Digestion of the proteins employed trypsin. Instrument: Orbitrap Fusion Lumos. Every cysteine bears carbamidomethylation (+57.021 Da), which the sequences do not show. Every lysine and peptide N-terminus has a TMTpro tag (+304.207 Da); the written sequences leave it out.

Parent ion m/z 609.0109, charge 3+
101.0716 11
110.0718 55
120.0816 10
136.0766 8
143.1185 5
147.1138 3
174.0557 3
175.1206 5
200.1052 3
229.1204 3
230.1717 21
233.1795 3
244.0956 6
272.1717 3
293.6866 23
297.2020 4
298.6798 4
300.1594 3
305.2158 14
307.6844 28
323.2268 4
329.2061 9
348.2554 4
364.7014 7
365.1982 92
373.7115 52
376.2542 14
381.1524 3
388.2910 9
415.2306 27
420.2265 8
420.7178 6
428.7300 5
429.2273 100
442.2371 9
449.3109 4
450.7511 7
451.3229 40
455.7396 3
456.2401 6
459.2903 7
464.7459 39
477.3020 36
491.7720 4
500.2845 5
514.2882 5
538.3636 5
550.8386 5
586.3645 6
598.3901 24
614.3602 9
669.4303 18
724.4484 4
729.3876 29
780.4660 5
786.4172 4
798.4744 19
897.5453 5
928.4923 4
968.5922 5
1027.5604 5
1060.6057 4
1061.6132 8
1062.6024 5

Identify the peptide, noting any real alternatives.
ATHDQAVEAFK
Estimated confidence: 99%

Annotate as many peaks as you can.
b5^2+ 429.2273 | b4^2+ 365.1982 | immonium H 110.0718 | y1 451.3229 | b6^2+ 464.7459 | b2 477.3020 | b4 729.3876 | b3^2+ 307.6844 | y2 598.3901 | y4 798.4744 | y3 669.4303 | tag ion 305.2158 | b1 376.2542 | immonium Q 101.0716 | immonium F 120.0816 | b3 614.3602 | b5-18^2+ 420.2265 | b2-18 459.2903 | a3 586.3645 | b6-17^2+ 456.2401 | b5-17^2+ 420.7178 | internal DQ 244.0956 | y5 897.5453 | b7 1027.5604 | y6 968.5922 | y4-18 780.4660 | b7^2+ 514.2882 | a2 449.3109 | b6 928.4923 | b3-18^2+ 298.6798 | a1 348.2554 | internal QA 200.1052 | internal HDQ 381.1524 | internal AVE 300.1594 | b6-18^2+ 455.7396 | internal VE 229.1204

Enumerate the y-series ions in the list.
y1, y2, y3, y4, y5 and y6.